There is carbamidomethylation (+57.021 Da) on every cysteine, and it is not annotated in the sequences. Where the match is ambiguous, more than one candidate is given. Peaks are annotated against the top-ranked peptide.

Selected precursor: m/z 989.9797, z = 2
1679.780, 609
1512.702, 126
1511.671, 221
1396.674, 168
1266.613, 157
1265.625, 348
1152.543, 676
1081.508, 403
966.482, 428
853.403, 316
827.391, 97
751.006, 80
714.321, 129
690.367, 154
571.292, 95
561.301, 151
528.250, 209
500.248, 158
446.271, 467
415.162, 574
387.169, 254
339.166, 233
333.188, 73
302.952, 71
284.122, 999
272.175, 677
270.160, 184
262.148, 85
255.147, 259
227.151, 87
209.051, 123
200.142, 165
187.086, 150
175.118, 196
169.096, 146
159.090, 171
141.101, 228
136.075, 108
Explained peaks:
175.118: y1
262.148: y2
333.188: y3
446.271: y4
561.301: y5
853.403: y7
966.482: y8
1081.508: y9
1152.543: y10
1265.625: y11
1396.674: y12
1679.780: y15
714.321: b6
272.175: a2
141.101: internal PA-CO
169.096: internal PA
284.122: internal PAD
415.162: internal PADM
136.075: Imm-Y
159.090: Imm-W
Interpretation: WIPADMIADLYEDLASR
Est. probability: 0.99
Other contenders: none in contention
Chemical formula: C89H135N21O28S | Calculated monoisotopic mass: 1977.9506 Da | Error: -2.9 ppm | Organism: Nitrospira moscoviensis | Neutral mass: 1977.945 Da | Order taken from the database: W1-I2, P3-D5, Y11-E12

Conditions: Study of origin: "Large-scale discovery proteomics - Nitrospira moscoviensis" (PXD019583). This one is from Nitrospira moscoviensis. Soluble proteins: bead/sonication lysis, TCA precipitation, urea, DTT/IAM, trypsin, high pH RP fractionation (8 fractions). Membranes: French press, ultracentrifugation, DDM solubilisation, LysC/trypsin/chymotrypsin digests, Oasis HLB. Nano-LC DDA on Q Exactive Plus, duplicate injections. Protein digestion was performed with trypsin.